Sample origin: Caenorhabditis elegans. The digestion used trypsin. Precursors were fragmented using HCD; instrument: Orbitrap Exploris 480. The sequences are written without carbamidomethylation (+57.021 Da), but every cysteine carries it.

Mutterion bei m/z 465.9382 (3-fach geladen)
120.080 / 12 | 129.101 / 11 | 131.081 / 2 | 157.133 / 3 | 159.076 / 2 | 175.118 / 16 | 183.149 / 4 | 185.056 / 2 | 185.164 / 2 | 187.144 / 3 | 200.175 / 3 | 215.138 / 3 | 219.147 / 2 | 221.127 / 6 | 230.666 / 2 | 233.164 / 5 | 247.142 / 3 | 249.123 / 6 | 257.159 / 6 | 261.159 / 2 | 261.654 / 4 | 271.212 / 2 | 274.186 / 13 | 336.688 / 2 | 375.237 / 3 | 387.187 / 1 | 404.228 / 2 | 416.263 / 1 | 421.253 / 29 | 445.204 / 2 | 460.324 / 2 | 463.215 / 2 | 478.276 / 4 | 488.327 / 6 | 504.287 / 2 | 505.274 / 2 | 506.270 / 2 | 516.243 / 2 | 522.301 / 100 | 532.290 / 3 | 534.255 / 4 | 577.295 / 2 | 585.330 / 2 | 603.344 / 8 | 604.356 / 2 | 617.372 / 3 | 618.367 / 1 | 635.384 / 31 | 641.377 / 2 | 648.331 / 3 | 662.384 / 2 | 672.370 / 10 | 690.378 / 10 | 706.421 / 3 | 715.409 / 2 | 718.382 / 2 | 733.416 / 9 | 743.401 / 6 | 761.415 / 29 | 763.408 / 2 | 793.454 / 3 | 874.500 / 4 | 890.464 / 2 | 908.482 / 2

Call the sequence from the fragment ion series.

Precursor at m/z 465.9382 and 3+, hence neutral mass 1394.793 Da.

y series, read from the C-terminus, starting from water plus a proton (19.018):
y1 175.118: +156.100 = R
y2 274.186: +99.068 = V
y3 421.253: +147.067 = F
y4 522.301: +101.048 = T
y5 635.384: +113.083 = L/I
y6 706.421: +71.037 = A
y7 793.454: +87.033 = S
y8 908.482: +115.028 = D
Difference between MH+ and the last y ion: 487.32 = a gap that this step does not resolve

b fragments, read from the N-terminus, starting with one proton (1.007):
b 375.237: +374.230 = a gap that this step does not resolve
b 603.344: +228.107 = a gap that could be D + L/I, or E + V, or M + P
b 690.378: +87.034 = S
b 761.415: +71.037 = A
b 874.500: +113.085 = L/I

Between the cleavages of b 375.237 and y 908.482, by the precursor mass: 113.09 = L/I

Reading, N- to C-terminus: <gap 374.230>LDSALTFVR (unresolved stretches are given as masses). L is written for L/I.

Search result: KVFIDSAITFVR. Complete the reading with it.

KVF accounts for the 374.230 gap (calc. 374.232).
The peptide's calculated mass is 1394.792 Da.

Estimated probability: 0.99
Annotated peaks:
- 175.118: y1
- 274.186: y2
- 421.253: y3
- 522.301: y4
- 261.654: y4^2
- 635.384: y5
- 706.421: y6
- 793.454: y7
- 908.482: y8
- 375.237: b3
- 603.344: b5
- 690.378: b6
- 761.415: b7
- 874.500: b8
- 257.159: y2-17
- 404.228: y3-17
- 504.287: y4-18
- 505.274: y4-17
- 617.372: y5-18
- 890.464: y8-18
- 672.370: b6-18
- 336.688: b6-18^2
- 743.401: b7-18
- 200.175: a2
- 662.384: a6
- 733.416: a7
- 131.081: int SA-28
- 159.076: int SA
- 187.144: int IT-28
- 215.138: int IT
- 219.147: int VF-28
- 221.127: int TF-28
- 233.164: int FI-28
- 247.142: int VF
- 249.123: int TF
- 261.159: int FI
- 387.187: int IDSA
- 463.215: int FIDS
- 120.080: F immonium